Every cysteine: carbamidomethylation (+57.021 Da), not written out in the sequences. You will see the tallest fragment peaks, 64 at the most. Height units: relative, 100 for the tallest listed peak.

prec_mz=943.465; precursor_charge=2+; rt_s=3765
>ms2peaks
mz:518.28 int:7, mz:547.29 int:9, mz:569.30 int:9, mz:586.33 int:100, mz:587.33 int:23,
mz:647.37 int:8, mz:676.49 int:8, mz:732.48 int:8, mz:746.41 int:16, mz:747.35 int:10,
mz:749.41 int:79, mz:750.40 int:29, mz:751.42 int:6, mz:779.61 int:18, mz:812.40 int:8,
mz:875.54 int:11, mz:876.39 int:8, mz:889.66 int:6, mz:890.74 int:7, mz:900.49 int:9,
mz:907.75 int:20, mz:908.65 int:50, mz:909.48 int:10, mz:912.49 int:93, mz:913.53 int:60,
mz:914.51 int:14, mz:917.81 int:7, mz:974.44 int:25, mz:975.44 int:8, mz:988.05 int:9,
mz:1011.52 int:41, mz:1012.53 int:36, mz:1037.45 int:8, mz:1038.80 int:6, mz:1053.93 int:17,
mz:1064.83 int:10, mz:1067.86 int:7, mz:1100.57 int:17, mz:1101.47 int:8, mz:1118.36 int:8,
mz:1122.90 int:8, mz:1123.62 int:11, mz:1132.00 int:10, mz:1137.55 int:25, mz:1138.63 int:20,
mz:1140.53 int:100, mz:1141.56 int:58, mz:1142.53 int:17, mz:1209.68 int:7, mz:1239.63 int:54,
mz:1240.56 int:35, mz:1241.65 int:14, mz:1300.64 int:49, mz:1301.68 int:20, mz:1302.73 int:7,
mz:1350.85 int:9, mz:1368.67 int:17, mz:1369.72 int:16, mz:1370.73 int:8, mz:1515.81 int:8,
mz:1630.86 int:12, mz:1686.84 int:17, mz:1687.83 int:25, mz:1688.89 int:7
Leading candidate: AKGGGFEVEVYYPQWR (confidence 99%)
Cleavages seen: 9 of 15
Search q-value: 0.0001
From protein: Myotubularin-related protein 9 (MTMR9, A0A8V0YK87)
Location: 248-263
Neutral mass: 1884.915 Da
Interpreted peaks: 518.28 b6, 569.30 y4-NH3 or b11++, 586.33 y4, 587.33 y4 13C, 647.37 b7, 732.48 y5-NH3, 746.41 b8, 749.41 y5, 750.40 y5 13C, 875.54 b9, 876.39 b9 13C, 912.49 y6, 913.53 y6 13C, 974.44 b10, 975.44 b10 13C, 1011.52 y7, 1123.62 y8-NH3, 1137.55 b11, 1138.63 b11 13C, 1140.53 y8, 1141.56 y8 13C, 1239.63 y9, 1240.56 y9 13C, 1300.64 b12, 1301.68 b12 13C, 1368.67 y10, 1369.72 y10 13C, 1515.81 y11, 1686.84 y14

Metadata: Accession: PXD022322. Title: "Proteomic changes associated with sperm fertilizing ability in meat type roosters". The sample analysed here came from Gallus gallus. Recorded for this sample: material: spermatozoa. Protease used: trypsin. Instrument used: LTQ Orbitrap Velos. Fragments were measured at unit resolution, so match them within 0.5 m/z.